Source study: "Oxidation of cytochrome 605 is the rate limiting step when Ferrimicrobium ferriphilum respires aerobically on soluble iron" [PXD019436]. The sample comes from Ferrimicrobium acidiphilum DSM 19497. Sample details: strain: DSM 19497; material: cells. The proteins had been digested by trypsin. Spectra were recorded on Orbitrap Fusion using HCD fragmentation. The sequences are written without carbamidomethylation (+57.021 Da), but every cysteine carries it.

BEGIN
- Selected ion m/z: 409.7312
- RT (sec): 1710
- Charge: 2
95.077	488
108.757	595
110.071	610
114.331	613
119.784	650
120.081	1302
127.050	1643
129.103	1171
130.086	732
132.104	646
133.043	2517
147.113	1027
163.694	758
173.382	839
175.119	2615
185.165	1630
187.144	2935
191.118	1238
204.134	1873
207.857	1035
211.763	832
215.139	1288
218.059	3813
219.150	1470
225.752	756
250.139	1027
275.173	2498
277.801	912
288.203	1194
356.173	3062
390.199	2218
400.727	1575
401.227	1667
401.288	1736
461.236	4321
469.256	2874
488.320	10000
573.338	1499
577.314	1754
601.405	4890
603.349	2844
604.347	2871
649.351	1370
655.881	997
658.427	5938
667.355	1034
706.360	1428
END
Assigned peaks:
y1 +R: 175.119
y2 +L: 288.203
y3 +L: 401.288
y4 +S: 488.320
y5 +L: 601.405
y6 +G: 658.427
b2 +CG: 218.059
a1: 133.043
precursor-18^2: 400.727
Likeliest peptide: CGLSLLR (confidence 99%)
PTMs: only the fixed ones
Chemical formula: C34H63N11O10S
Precursor error: -0.2 ppm
Share of listed intensity explained: 38%
Protein's organism: Ferrimicrobium acidiphilum
Measured neutral mass: 817.448 Da
Stretches of unproven order: none